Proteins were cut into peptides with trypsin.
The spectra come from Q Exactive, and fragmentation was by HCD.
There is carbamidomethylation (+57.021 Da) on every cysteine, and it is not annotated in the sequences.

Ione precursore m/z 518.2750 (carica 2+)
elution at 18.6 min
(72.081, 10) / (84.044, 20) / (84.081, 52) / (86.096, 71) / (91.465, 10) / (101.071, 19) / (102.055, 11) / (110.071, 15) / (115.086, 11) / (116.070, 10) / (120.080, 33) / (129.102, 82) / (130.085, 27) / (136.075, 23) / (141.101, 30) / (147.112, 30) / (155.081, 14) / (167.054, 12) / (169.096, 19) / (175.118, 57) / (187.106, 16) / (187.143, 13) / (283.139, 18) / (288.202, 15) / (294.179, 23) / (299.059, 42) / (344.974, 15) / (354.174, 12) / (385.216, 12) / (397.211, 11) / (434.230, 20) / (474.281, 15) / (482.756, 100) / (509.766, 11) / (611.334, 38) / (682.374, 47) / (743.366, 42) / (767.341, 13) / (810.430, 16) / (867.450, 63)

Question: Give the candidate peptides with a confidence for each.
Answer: APGQAHWLR (fairly high)

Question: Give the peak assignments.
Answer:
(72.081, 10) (none) / (84.044, 20) (Q-17 immonium) / (84.081, 52) (none) / (86.096, 71) (L/I immonium) / (91.465, 10) (none) / (101.071, 19) (Q immonium) / (102.055, 11) (none) / (110.071, 15) (H immonium) / (115.086, 11) (none) / (116.070, 10) (none) / (120.080, 33) (none) / (129.102, 82) (none) / (130.085, 27) (none) / (136.075, 23) (none) / (141.101, 30) (a2) / (147.112, 30) (none) / (155.081, 14) (internal-PG) / (167.054, 12) (none) / (169.096, 19) (b2) / (175.118, 57) (y1) / (187.106, 16) (none) / (187.143, 13) (none) / (283.139, 18) (internal-PGQ) / (288.202, 15) (y2) / (294.179, 23) (none) / (299.059, 42) (none) / (344.974, 15) (none) / (354.174, 12) (b4) / (385.216, 12) (none) / (397.211, 11) (y6-17^2) / (434.230, 20) (y7^2) / (474.281, 15) (y3) / (482.756, 100) (y8^2) / (509.766, 11) (precursor-17^2) / (611.334, 38) (y4) / (682.374, 47) (y5) / (743.366, 42) (none) / (767.341, 13) (none) / (810.430, 16) (y6) / (867.450, 63) (y7)

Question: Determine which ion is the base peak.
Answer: Ion y8^2 is the peak at m/z 482.756: the last 8 residues (PGQAHWLR), charge 2+.

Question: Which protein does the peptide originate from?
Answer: Ephrin type-B receptor 4 (EPHB4, P54760), residues 66 to 74.